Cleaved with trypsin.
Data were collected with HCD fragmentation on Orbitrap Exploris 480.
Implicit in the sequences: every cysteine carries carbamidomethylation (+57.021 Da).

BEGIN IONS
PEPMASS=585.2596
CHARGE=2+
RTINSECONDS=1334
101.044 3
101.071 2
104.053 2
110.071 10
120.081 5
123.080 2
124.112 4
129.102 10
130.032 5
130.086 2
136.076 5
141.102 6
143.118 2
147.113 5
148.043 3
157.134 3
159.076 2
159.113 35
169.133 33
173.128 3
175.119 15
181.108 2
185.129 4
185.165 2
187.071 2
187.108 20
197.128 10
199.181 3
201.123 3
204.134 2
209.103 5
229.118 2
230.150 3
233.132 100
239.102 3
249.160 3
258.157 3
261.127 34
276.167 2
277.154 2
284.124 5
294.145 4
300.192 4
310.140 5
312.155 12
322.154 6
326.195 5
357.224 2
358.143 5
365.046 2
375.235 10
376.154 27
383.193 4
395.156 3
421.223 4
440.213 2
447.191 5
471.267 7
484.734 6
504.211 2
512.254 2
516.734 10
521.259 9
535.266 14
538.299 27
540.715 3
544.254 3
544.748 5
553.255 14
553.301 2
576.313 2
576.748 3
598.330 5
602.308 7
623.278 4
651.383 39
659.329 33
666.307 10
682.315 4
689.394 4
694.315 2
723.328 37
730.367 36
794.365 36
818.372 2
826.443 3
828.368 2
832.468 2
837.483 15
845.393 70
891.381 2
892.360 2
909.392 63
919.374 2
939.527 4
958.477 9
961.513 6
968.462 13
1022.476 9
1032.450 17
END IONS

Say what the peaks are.
233.132 [a2], 845.393 [y8-CH4SO], 909.392 [y8], 723.328 [y6], 730.367 [y7-CH4SO], 794.365 [y7], 261.127 [b2], 659.329 [y6-CH4SO], 376.154 [b3], 175.119 [y1], 535.266 [y4], 312.155 [b3-CH4SO], 666.307 [y5], 197.128 [b2-CH4SO], 958.477 [y9-CH4SO], 1022.476 [y9], 471.267 [y4-CH4SO], 602.308 [y5-CH4SO], 322.154 [y2], 358.143 [b3-H2O], 447.191 [b4], 421.223 [y3], 383.193 [b4-CH4SO], 576.748 [prec-NH3²⁺], 258.157 [y2-CH4SO], 891.381 [y8-H2O], 504.211 [b5], 104.053 [Imm-M], 892.360 [y8-NH3], 440.213 [b5-CH4SO], 357.224 [y3-CH4SO]

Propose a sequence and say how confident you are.
M(+15.99)LDAGMNVM(+15.99)R
Est. probability: 99%
Could also be: none

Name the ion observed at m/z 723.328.
The peak at m/z 723.328 is the ion y6, which here means the last 6 residues (GMNVMR), charge 1+.

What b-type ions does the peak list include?
b2, b3, b4 and b5.

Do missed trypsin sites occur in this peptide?
No site was missed.

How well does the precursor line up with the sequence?
The calculated m/z comes out at 585.2592, for an error of +0.6 ppm.